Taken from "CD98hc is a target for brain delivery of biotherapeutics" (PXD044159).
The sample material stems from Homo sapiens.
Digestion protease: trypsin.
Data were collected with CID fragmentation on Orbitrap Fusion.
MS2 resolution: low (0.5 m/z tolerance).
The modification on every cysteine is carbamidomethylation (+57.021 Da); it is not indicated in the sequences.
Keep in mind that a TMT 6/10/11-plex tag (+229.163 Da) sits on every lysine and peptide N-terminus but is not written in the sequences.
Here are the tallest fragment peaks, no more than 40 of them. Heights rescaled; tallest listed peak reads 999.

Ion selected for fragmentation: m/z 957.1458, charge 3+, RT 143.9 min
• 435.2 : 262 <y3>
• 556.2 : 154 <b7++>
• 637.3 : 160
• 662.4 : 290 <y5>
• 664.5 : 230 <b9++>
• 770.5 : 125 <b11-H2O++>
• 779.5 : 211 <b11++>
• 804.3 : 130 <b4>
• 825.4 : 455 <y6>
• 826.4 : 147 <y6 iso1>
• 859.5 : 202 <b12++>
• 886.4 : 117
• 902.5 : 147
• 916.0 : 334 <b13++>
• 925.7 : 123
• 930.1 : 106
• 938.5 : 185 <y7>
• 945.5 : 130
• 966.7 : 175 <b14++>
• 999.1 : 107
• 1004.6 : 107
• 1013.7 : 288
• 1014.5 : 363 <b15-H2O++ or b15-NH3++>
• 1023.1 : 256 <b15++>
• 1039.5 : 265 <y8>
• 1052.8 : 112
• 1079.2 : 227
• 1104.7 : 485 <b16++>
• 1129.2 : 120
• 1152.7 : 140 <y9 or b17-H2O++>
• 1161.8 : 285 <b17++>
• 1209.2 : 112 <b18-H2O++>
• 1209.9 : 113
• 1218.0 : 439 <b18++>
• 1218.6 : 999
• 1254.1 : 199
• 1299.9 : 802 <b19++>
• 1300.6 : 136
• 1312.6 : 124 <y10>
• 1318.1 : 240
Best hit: PWQYHAVTDTECLTLYNIYPR
Probability correct: 0.99
Other candidates: n/a
Modifications: only the fixed ones
Precursor error: +1.7 ppm
Cleavages seen: 12 of 20
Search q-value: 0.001
Residues whose order the peaks leave open: P1-Y4, H5-V7, T8-D9, T10-E11, P20-R21